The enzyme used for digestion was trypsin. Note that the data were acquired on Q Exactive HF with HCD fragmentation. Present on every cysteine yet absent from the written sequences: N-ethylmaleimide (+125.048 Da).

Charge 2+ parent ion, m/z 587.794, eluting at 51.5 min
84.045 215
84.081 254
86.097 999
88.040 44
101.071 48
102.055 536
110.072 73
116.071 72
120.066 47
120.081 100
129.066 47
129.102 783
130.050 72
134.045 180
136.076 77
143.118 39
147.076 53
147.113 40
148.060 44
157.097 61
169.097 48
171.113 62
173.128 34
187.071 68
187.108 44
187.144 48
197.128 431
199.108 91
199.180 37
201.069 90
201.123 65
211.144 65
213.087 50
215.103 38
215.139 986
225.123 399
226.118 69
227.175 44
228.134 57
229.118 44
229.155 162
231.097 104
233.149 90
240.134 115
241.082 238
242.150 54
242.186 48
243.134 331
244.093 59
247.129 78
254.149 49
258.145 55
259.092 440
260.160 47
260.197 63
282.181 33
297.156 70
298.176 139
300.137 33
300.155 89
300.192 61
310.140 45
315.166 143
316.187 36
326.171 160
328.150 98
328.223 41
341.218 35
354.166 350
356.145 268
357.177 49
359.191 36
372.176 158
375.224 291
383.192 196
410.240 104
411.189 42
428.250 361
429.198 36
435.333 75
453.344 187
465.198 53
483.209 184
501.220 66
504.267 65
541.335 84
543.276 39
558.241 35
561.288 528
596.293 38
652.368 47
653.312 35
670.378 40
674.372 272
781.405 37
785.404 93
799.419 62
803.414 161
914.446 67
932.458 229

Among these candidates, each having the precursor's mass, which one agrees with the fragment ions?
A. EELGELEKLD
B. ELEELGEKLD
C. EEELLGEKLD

B; ELEELGEKLD. Matched b and y ion counts: 9 for A, 11 for B and 8 for C.

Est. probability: 99%
What each peak is: 134.05: y1, 247.13: y2, 375.22: y3, 504.27: y4, 561.29: y5, 674.37: y6, 803.41: y7, 932.46: y8, 243.13: b2, 372.18: b3, 501.22: b4, 229.12: y2-H2O, 543.28: y5-H2O, 785.40: y7-H2O, 914.45: y8-H2O, 225.12: b2-H2O, 354.17: b3-H2O, 483.21: b4-H2O, 596.29: b5-H2O, 653.31: b6-H2O, 102.06: a1, 215.14: a2, 143.12: int LG-CO, 171.11: int LG, 187.07: int GE, 231.10: int EE-CO, 240.13: int EK-H2O, 241.08: int EE-H2O, 242.19: int KL, 258.15: int EK, 259.09: int EE, 297.16: int GEK-H2O, 300.16: int ELG, 315.17: int GEK, 428.25: int LGEK, 429.20: int EELG, 84.05: immonium E-H2O, 84.08: immonium K-NH3, 86.10: immonium L/I, 88.04: immonium D